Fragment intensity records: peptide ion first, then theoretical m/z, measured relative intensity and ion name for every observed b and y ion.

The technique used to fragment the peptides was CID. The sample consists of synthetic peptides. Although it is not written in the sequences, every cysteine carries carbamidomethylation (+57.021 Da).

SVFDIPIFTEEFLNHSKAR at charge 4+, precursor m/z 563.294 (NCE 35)
[175.119,7] "y1"
[187.108,189] "b2"
[231.145,3] "y4++"
[246.156,3] "y2"
[324.851,5] "y8+++"
[334.176,26] "b3"
[356.696,8] "y6++"
[374.251,5] "y3"
[410.879,8] "y10+++"
[413.238,13] "y7++"
[444.562,27] "y11+++"
[449.203,23] "b4"
[461.283,13] "y4"
[486.772,33] "y8++"
[493.584,32] "y12+++"
[531.279,30] "y13+++"
[551.294,62] "y9++"
[598.342,11] "y5"
[615.815,31] "y10++"
[639.667,231] "y16+++"
[659.340,16] "b6"
[666.339,80] "y11++"
[669.007,10] "b17+++"
[692.686,18] "b18+++"
[712.385,17] "y6"
[739.873,183] "y12++"
[772.424,12] "b7"
[796.415,59] "y13++"
[825.469,4] "y7"
[844.941,999] "y14++"
[901.483,169] "y15++"
[919.492,5] "b8"
[958.997,17] "y16++"
[972.537,2] "y8"
[1038.526,1] "b18++"
[1278.625,1] "b11"

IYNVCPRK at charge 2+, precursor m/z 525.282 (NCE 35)
[147.113,1] "y1"
[277.155,176] "b2"
[280.652,7] "y4++"
[303.214,13] "y2"
[330.187,16] "y5++"
[387.208,410] "y6++"
[391.198,262] "b3"
[400.267,272] "y3"
[452.229,22] "b7++"
[468.740,741] "y7++"
[490.266,121] "b4"
[560.297,712] "y4"
[650.297,52] "b5"
[659.366,355] "y5"
[747.349,6] "b6"
[773.409,999] "y6"
[903.451,62] "b7"
[936.472,79] "y7"

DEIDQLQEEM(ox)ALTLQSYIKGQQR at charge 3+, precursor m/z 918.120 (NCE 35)
[303.178,2] "y2"
[308.680,10] "y5++"
[358.161,50] "b3"
[431.236,3] "y3"
[446.754,8] "y7++"
[473.188,44] "b4"
[488.258,49] "y4"
[490.270,37] "y8++"
[554.299,37] "y9++"
[601.246,76] "b5"
[610.841,42] "y10++"
[616.353,16] "y5"
[661.365,116] "y11++"
[714.330,169] "b6"
[717.907,67] "y12++"
[729.437,24] "y6"
[753.425,62] "y13++"
[826.943,54] "y14++"
[842.389,79] "b7"
[891.464,231] "y15++"
[892.500,177] "y7"
[955.986,457] "y16++"
[971.432,46] "b8"
[979.532,33] "y8"
[1020.015,999] "y17++"
[1076.557,628] "y18++"
[1100.474,21] "b9"
[1107.591,18] "y9"
[1133.051,93] "b19++"
[1140.586,337] "y19++"
[1161.562,8] "b20++"
[1198.100,884] "y20++"
[1220.675,2] "y10"
[1225.591,20] "b21++"
[1247.510,12] "b10"
[1254.642,102] "y21++"
[1289.621,8] "b22++"
[1318.547,11] "b11"
[1321.722,2] "y11"
[1431.631,18] "b12"
[1434.806,3] "y12"
[1505.844,1] "y13"
[1532.678,14] "b13"
[1645.763,5] "b14"
[1773.821,4] "b15"
[1860.853,1] "b16"

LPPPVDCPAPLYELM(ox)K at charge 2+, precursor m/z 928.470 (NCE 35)
[294.148,10] "y2"
[308.197,8] "b3"
[405.250,1] "b4"
[407.232,16] "y3"
[504.318,10] "b5"
[536.275,16] "y4"
[539.286,1] "y9++"
[619.301,113] "y10++"
[619.345,113] "b6"
[676.815,1] "y11++"
[699.338,20] "y5"
[726.349,2] "y12++"
[774.875,21] "y13++"
[779.376,17] "b7"
[812.422,2] "y6"
[823.402,999] "y14++"
[871.928,539] "y15++"
[876.428,4] "b8"
[909.475,53] "y7"
[947.466,55] "b9"
[980.512,7] "y8"
[1044.518,5] "b10"
[1077.565,64] "y9"
[1157.602,37] "b11"
[1237.596,171] "y10"
[1320.666,24] "b12"
[1352.622,32] "y11"
[1449.708,29] "b13"
[1451.691,6] "y12"
[1548.744,45] "y13"
[1562.792,21] "b14"
[1645.796,195] "y14"
[1709.828,5] "b15"
[1742.849,1] "y15"

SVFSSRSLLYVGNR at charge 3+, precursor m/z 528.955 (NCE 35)
[173.595,1] "y3++"
[175.119,8] "y1"
[187.108,66] "b2"
[223.130,14] "y4++"
[289.162,26] "y2"
[304.661,119] "y5++"
[332.674,4] "b6++"
[334.176,17] "b3"
[346.183,337] "y3"
[361.203,76] "y6++"
[376.190,7] "b7++"
[421.208,10] "b4"
[432.732,67] "b8++"
[445.252,205] "y4"
[461.261,20] "y8++"
[489.274,245] "b9++"
[508.240,20] "b5"
[539.312,12] "y9++"
[570.806,294] "b10++"
[582.828,37] "y10++"
[608.315,247] "y5"
[620.340,385] "b11++"
[626.344,91] "y11++"
[648.851,9] "b12++"
[664.341,7] "b6"
[699.878,999] "y12++"
[721.399,99] "y6"
[751.373,13] "b7"
[834.483,1] "y7"
[864.457,55] "b8"
[921.515,1] "y8"
[977.541,62] "b9"
[1140.605,17] "b10"